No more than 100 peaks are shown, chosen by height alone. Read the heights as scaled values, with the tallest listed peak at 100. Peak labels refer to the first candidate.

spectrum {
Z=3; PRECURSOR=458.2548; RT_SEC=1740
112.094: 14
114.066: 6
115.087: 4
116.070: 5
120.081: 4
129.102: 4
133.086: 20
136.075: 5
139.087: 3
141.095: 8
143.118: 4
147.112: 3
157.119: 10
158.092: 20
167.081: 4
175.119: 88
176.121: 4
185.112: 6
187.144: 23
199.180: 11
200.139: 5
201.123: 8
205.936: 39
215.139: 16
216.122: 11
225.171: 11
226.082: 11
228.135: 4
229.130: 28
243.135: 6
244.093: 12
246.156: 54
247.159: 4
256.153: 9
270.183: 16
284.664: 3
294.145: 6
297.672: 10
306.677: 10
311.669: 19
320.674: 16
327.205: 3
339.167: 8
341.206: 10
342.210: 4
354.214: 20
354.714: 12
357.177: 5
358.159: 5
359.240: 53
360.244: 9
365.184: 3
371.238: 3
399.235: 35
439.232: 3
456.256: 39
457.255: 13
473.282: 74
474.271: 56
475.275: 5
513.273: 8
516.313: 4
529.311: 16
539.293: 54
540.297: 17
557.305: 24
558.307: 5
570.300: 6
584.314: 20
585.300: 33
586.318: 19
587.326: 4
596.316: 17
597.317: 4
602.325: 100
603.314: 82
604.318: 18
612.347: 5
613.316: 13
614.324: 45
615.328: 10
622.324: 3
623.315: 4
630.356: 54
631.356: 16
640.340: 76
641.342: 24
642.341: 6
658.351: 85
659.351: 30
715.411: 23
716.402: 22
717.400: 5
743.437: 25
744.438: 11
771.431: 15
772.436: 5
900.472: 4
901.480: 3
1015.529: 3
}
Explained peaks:
175.119	y1
246.156	y2
359.240	y3
473.282	y4
602.325	y5
715.411	y6
399.235	b3
456.256	b4
557.305	b5
658.351	b6
771.431	b7
900.472	b8
158.092	y1-NH3
229.130	y2-NH3
584.314	y5-H2O
585.300	y5-NH3
439.232	b4-NH3
539.293	b5-H2O
640.340	b6-H2O
320.674	b6-H2O++
371.238	a3
529.311	a5
630.356	a6
743.437	a7
187.144	int(TL-CO)
200.139	int(NL-CO)
215.139	int(TL)
226.082	int(EN-H2O)
228.135	int(NL)
243.135	int(IE)
244.093	int(EN)
339.167	int(LEN-H2O)
357.177	int(LEN)
176.121	y1 13C
247.159	y2 13C
360.244	y3 13C
457.255	b4 13C
540.297	b5-H2O 13C
558.307	b5 13C
631.356	a6 13C
641.342	b6-H2O 13C
642.341	b6-H2O 13C2
659.351	b6 13C
744.438	a7 13C
772.436	b7 13C
901.480	b8 13C
Best hit: RIEGTTLENLAR, 0.99
Modified residues: none; Calculated monoisotopic mass: 1371.7470 Da; Intensity explained: 65%; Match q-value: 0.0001; Organism: Pyrococcus furiosus; Neutral mass: 1371.743 Da; Order taken from the database: R1-E3

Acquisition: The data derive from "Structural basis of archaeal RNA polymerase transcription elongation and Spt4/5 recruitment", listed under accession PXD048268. Source species: Pyrococcus furiosus. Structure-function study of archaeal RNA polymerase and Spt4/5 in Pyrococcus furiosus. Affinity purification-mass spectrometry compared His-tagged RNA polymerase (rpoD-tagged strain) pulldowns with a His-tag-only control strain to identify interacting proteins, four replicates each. His-tag pulldown on MagneHis beads from lysed cells, acetone precipitation, SDS-PAGE with 23 gel slices, in-gel trypsin digestion, C18 nanoLC, Q Exactive HF DDA Top30; Mascot-merged results per lane. Sample conditions: material: His-tag affinity eluate from cell lysate; genotype: His-tagged rpoD (RNA polymerase subunit D); treatment: pulldown bait: His-tagged RNA polymerase; time: 12 hours growth; medium: half-strength SME with yeast extract, peptone, pyruvate; setting: 95 °C, anaerobic. The digest was prepared with trypsin. Instrument of acquisition: Q Exactive HF.